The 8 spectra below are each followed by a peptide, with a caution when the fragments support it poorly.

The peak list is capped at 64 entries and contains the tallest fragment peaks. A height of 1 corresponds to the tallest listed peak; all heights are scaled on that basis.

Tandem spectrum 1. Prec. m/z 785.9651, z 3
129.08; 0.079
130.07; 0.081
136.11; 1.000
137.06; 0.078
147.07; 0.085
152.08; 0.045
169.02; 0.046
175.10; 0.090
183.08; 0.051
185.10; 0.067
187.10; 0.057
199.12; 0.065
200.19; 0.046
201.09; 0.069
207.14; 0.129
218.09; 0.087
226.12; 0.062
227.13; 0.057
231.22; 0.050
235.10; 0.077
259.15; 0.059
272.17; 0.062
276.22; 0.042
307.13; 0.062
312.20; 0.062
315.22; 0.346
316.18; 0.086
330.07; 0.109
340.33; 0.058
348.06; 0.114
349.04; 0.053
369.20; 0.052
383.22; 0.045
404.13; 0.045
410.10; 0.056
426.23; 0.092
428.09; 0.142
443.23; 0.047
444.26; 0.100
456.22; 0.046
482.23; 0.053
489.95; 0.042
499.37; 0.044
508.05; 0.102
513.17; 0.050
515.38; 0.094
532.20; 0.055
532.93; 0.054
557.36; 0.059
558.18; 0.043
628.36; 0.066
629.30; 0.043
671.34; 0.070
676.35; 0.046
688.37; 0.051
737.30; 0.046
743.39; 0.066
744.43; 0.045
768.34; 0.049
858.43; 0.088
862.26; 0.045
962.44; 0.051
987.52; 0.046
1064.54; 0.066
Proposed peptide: no confident match

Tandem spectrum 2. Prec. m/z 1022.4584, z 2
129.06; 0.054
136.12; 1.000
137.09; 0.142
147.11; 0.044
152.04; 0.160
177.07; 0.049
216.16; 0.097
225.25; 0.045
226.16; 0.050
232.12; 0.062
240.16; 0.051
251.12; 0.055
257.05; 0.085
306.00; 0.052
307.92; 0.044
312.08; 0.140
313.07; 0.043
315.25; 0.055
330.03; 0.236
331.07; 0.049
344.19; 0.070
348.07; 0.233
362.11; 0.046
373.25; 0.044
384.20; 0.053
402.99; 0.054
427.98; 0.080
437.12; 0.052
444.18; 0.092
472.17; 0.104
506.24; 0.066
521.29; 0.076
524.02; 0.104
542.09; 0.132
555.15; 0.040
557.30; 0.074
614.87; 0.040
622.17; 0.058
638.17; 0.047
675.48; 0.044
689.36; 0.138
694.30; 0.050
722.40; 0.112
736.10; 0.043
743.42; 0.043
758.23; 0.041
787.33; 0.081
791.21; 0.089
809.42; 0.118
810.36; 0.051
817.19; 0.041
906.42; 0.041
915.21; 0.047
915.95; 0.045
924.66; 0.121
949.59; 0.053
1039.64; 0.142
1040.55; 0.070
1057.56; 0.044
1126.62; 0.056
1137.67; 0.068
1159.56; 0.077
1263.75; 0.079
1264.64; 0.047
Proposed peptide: SQQQLHSPALS(ph)PAHS(ph)PAK
Est. probability: 98%
Could also be: none
Error: +2.3 ppm
Matched intensity: 25%
Cleavages seen: 9 of 17
Labelled peaks: y1-H2O at 129.06; y1 at 147.11; b2 at 216.16; y3 at 315.25; b3 at 344.19; y4-H3PO4 at 384.20; a4 at 444.18; b4 at 472.17; y5-H3PO4 at 521.29; a5 at 557.30; y7-H3PO4 at 689.36; a6 at 694.30; b6 at 722.40; y7 at 787.33; b7 at 809.42; b7 iso1 at 810.36; b8 at 906.42; y11-H3PO4 at 1137.67; b11-H3PO4 at 1159.56

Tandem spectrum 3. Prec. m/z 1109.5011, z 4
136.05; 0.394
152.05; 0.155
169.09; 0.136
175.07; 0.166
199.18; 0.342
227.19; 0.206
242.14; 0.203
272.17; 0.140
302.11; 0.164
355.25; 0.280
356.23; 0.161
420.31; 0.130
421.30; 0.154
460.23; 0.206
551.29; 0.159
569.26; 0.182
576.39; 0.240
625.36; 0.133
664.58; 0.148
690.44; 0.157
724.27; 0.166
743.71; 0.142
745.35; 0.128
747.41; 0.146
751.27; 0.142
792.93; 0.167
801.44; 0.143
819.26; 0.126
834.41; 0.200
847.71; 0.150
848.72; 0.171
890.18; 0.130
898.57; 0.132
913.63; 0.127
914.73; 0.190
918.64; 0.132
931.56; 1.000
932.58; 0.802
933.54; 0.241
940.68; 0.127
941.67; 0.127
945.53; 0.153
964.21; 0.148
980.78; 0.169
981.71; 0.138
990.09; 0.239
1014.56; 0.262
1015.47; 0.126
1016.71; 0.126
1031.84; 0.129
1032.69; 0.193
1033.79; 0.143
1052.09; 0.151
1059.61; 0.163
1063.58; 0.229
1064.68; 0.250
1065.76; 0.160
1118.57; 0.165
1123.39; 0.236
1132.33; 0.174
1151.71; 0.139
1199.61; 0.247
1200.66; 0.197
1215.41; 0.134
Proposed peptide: no peptide assigned

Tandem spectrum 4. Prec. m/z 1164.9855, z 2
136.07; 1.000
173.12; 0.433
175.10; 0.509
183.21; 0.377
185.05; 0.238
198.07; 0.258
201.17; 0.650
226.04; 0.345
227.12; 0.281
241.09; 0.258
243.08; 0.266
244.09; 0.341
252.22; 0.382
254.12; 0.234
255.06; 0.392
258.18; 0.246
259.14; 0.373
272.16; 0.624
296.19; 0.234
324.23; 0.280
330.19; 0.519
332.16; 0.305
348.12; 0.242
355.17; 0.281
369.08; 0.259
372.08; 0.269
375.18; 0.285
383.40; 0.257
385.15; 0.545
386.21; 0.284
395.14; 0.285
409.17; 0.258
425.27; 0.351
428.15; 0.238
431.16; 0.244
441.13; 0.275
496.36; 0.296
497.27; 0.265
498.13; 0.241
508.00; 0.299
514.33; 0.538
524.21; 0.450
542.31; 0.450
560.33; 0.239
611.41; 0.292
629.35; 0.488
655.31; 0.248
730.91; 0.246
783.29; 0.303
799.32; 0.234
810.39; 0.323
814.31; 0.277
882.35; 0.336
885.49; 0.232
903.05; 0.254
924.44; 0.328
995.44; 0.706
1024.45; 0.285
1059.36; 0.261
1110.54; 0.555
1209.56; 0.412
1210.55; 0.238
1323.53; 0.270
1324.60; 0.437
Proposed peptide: SLEETLHNVDLS(ph)S(ph)DDELPR
Est. probability: 99%
Could also be: none
Error: +0.2 ppm
Matched intensity: 35%
Cleavages seen: 10 of 18
Labelled peaks: a2 at 173.12; y1 at 175.10; b2-H2O at 183.21; b2 at 201.17; y2-H2O at 254.12; y2 at 272.16; b3 at 330.19; y3 at 385.15; a4 at 431.16; b4-H2O at 441.13; y4-H2O at 496.36; y4 at 514.33; b5-H2O at 542.31; b5 at 560.33; y5-H2O at 611.41; y5 at 629.35; b6-H2O at 655.31; b7 at 810.39; y14^2 at 885.49; b8 at 924.44

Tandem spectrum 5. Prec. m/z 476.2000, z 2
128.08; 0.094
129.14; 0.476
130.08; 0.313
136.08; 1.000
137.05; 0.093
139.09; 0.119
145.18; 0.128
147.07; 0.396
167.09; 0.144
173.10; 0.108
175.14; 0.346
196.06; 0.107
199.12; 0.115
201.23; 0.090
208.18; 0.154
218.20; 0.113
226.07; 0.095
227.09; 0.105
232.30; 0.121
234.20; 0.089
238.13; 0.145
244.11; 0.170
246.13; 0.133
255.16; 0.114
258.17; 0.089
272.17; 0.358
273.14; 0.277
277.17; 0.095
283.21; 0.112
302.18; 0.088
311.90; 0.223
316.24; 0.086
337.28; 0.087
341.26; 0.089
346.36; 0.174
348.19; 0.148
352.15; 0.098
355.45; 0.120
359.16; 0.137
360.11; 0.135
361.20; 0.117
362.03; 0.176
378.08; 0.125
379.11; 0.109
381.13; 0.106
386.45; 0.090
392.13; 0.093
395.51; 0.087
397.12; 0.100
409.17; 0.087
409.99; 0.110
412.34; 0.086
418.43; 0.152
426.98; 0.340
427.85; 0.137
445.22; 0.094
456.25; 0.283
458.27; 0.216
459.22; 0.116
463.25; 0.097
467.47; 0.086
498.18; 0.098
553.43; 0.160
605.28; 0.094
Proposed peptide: SGSS(ph)PPSPR
Est. probability: 90%
Could also be: SGS(ph)SPPSPR [5%]
Error: -0.4 ppm
Matched intensity: 16%
Cleavages seen: 4 of 8
Labelled peaks under the best match: y1 at 175.14; y2-NH3 at 255.16; y2 at 272.17; y3 at 359.16; b4-H2O at 381.13; precursor-H3PO4^2 at 426.98; y4 at 456.25

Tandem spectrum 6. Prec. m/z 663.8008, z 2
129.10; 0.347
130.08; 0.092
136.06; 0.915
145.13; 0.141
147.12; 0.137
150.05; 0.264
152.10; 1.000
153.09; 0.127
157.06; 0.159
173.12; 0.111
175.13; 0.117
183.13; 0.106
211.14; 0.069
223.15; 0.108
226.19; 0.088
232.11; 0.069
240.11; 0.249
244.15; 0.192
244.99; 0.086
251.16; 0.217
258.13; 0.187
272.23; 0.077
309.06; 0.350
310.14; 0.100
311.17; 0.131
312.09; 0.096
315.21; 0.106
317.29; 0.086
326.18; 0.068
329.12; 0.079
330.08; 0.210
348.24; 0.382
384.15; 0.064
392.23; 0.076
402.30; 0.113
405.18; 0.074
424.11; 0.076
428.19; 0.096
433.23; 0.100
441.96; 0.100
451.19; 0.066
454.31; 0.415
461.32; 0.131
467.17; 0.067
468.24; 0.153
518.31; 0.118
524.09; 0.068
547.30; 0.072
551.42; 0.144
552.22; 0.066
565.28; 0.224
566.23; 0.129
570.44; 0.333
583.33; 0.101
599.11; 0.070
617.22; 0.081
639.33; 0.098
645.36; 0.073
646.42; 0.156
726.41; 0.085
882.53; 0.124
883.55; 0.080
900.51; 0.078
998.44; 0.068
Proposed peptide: GVTASSSS(ph)PASAPK
Est. probability: 65%
Could also be: GVTAS(ph)SSSPASAPK [10%]; GVTASSS(ph)SPASAPK [10%]; GVTASS(ph)SSPASAPK [5%]
Labelled peaks under the best match: a2 at 129.10; y1 at 147.12; b2 at 157.06; y2-H2O at 226.19; b3-H2O at 240.11; y2 at 244.15; b3 at 258.13; b4-H2O at 311.17; y3 at 315.21; b4 at 329.12; y4-H2O at 384.15; y4 at 402.30; y6 at 570.44; y7-H3PO4 at 639.33; y8-H3PO4 at 726.41; y10-H3PO4 at 900.51; y10 at 998.44

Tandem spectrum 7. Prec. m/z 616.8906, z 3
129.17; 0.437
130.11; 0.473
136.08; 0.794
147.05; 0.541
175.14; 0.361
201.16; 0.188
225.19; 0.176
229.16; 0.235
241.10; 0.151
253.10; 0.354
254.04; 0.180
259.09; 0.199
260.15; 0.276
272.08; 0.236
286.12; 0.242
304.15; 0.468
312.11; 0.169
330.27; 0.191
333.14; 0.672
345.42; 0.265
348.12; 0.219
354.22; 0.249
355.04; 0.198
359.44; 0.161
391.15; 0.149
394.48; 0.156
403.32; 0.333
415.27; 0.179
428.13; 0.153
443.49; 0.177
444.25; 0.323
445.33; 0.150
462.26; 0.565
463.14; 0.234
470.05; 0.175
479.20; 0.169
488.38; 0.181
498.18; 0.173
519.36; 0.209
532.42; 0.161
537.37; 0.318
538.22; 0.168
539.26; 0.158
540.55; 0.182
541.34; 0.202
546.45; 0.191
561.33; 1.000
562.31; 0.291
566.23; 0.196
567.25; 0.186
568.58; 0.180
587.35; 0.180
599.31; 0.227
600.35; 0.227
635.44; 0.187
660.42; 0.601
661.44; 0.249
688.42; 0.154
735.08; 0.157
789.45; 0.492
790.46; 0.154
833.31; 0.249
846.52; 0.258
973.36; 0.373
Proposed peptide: DHSS(ph)QS(ph)EEEVVEGEK
Est. probability: 45%
Could also be: DHS(ph)SQS(ph)EEEVVEGEK [45%]; DHS(ph)S(ph)QSEEEVVEGEK [10%]
Labelled peaks under the best match: y1-H2O at 129.17; y1-NH3 at 130.11; y1 at 147.05; a2 at 225.19; b2 at 253.10; a3 at 312.11; y3 at 333.14; y4-H2O at 444.25; y4 at 462.26; y4 iso1 at 463.14; a4 at 479.20; b9-H3PO4^2 at 546.45; y5 at 561.33; y5 iso1 at 562.31; y6 at 660.42; y6 iso1 at 661.44; y7 at 789.45; y7 iso1 at 790.46; b7-H3PO4 at 833.31

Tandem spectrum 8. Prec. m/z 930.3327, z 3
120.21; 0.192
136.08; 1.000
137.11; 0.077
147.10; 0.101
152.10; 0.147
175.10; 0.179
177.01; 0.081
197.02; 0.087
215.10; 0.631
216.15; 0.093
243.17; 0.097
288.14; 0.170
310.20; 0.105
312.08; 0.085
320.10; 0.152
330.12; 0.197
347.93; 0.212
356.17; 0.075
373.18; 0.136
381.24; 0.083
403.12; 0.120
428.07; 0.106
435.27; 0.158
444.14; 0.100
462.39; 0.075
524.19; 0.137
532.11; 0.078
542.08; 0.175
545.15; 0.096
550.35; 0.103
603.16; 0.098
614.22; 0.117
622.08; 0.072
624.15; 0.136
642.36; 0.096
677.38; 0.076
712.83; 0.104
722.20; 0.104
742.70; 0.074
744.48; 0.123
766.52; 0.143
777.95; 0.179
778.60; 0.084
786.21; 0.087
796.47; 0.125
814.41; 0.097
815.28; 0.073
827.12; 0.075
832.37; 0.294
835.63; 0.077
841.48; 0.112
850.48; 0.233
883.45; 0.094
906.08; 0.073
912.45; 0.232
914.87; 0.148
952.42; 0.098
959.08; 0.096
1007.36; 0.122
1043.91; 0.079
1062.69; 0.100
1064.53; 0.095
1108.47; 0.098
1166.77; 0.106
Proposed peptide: no confident match

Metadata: The biological source of the sample is Mus musculus. The mass spectrometer used for acquisition was Orbitrap Fusion Lumos. Fragment m/z values are accurate only to about 0.5.